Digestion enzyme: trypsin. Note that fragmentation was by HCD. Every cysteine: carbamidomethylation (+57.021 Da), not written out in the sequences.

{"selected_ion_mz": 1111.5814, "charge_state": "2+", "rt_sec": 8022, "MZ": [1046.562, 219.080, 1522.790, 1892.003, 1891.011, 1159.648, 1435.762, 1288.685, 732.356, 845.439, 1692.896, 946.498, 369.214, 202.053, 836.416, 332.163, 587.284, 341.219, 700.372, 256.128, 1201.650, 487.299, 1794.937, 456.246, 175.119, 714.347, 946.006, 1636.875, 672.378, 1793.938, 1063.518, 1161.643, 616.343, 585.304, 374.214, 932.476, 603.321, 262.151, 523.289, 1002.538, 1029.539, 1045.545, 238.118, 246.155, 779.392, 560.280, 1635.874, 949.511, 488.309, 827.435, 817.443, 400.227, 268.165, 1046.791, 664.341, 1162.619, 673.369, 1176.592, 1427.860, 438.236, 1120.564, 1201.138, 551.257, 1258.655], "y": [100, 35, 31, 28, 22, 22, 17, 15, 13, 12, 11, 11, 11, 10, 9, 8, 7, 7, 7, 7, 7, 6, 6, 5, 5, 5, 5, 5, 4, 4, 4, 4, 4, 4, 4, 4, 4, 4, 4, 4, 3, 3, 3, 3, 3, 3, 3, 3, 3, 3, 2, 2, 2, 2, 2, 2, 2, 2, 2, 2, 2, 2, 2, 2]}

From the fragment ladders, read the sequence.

Given a precursor m/z of 1111.5814 and a charge of 2+, the neutral mass equals 2221.148 Da.

y-ion ladder, read starting at the C-terminus, from H2O plus a proton (19.018):
y1 175.119: +156.101 = R
y2 246.155: +71.036 = A
y3 374.214: +128.059 = Q
y4 487.299: +113.085 = L/I
y5 616.343: +129.044 = E
y7 836.416: +220.073 = a gap that may be G + Y (this step gives no order)
y8 949.511: +113.095 = L/I
y9 1046.562: +97.051 = P
y10 1159.648: +113.086 = L/I
y11 1288.685: +129.037 = E
y12 1435.762: +147.077 = F
y13 1522.790: +87.028 = S
y14 1635.874: +113.084 = L/I
y15 1692.896: +57.022 = G
y16 1793.938: +101.042 = T
Step from the final y ion to the whole peptide (MH+): 428.22 = a gap, left open

b ladder (N-terminus first), start = proton (1.007):
b2 219.080: +218.073 = a gap that may be A + M(+15.99), or M + S (this step gives no order)
b3 332.163: +113.083 = L/I
b? 587.284: +255.121 = a gap, left open
b? 700.372: +113.088 = L/I
b? 1063.518: +363.146 = a gap, left open
b? 1176.592: +113.074 = L/I

Across the two ladders, b 332.163 to the complement of y 1793.938: 97.06 = P

These steps get as far as [gap 218.073]LPTGLSFELPL[gap 220.073]ELQAR, leaving the gaps open. Any L could be I.

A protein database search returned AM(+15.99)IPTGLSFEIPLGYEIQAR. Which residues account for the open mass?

The gap of 218.073 is AM(+15.99), calculated 218.073.
The gap of 220.073 is GY, calculated 220.085.
Total: 2221.145 Da calculated, 2221.148 Da from the precursor.

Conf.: 0.99
Peaks accounted for:
1046.562: y9
219.080: b2
1522.790: y13
1892.003: y17 M+1
1891.011: y17
1159.648: y10
1435.762: y12
1288.685: y11
1692.896: y15
369.214: IPTG internal
836.416: y7
332.163: b3
587.284: b6
700.372: b7
256.128: PTG internal
487.299: y4
1794.937: y16 M+1
456.246: PTGLS internal
175.119: y1
946.006: y17++
1636.875: y14 M+1
672.378: a7
1793.938: y16
1063.518: b10
616.343: y5
374.214: y3
932.476: y8-NH3
523.289: b6-CH4SO
1002.538: y18++
1029.539: y9-NH3
238.118: PTG-H2O internal
246.155: y2
1635.874: y14
949.511: y8
268.165: b3-CH4SO
1176.592: b11